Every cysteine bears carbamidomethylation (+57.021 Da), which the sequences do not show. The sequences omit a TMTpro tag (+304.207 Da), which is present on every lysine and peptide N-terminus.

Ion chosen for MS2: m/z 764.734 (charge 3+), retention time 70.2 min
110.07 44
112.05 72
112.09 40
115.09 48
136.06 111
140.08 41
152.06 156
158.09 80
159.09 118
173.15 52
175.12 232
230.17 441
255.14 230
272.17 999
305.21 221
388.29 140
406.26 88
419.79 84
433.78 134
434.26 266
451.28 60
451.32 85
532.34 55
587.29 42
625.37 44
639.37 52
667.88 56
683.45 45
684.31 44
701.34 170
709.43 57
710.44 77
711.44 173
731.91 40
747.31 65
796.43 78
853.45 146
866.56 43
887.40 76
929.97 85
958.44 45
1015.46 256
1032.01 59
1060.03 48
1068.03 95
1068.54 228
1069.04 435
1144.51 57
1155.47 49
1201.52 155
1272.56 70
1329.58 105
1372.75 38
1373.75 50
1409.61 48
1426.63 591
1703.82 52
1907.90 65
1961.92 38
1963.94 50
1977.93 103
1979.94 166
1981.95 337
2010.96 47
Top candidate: EKPGAGEGAGENWEPR
Reliability: secure, 99%
Close rivals: none
Mods: only the fixed ones; Calculated mass: 2291.1792 Da; Bonds covered: 14 of 15; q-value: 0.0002; Observed mass: 2291.180 Da; Stretches of unproven order: W13-E14
Peaks accounted for:
ion	m/z
y2	272.17
y14	1426.63
b1	434.26
y9	1015.46
y1	175.12
y2-NH3	255.14
intact tag	305.21
y5	701.34
y11	1201.52
b12++	853.45
b2++	433.78
immonium W	159.09
y13	1329.58
a1	406.26
y15++	929.97
y1-NH3	158.09
b11++	796.43
y7	887.40
y12	1272.56
y10	1144.51
b8++	667.88
b7++	639.37
y14-NH3	1409.61
y8	958.44
y5-NH3	684.31
b2	866.56
y4	587.29
b10++	731.91
immonium R-NH3	112.09

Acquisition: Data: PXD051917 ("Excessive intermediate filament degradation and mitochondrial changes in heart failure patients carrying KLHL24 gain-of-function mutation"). Biological source: Homo sapiens. Digested with trypsin. Recorded with HCD fragmentation (instrument: Orbitrap Exploris 480).